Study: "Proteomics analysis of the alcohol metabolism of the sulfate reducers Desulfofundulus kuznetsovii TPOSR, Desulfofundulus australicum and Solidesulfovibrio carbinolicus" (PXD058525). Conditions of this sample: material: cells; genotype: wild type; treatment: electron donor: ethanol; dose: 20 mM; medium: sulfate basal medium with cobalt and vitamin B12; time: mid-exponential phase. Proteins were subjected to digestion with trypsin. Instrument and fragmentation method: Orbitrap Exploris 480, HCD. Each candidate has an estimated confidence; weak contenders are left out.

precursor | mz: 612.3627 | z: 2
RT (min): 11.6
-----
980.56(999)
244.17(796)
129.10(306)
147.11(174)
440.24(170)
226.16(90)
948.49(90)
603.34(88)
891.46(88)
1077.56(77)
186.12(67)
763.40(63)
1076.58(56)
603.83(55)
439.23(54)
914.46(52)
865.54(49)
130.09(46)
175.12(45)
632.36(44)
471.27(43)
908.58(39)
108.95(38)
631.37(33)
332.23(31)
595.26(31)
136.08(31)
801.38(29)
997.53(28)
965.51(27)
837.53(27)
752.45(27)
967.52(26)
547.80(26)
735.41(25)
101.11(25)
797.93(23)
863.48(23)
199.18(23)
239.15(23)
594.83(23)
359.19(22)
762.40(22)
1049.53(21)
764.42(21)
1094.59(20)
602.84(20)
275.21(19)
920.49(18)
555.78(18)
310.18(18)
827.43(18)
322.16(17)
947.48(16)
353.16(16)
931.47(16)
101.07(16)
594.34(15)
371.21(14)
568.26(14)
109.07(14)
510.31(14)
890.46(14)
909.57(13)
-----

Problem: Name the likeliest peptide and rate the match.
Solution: VTNRPAIIDPK, probability 99%

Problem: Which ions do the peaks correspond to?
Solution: K immonium at 101.11, y1-H2O at 129.10, y1-NH3 at 130.09, y1 at 147.11, y2-H2O at 226.16, y2 at 244.17, y3 at 359.19, b4 at 471.27, b7 at 752.45, a8 at 837.53, b8 at 865.54, b9 at 980.56
Likely also present: VRDLFMQGKK/2 at m/z 611.35, with y2 at 275.21, y3 at 332.23, b3 at 371.21, b6 at 762.40, b7 at 890.46, b8 at 947.48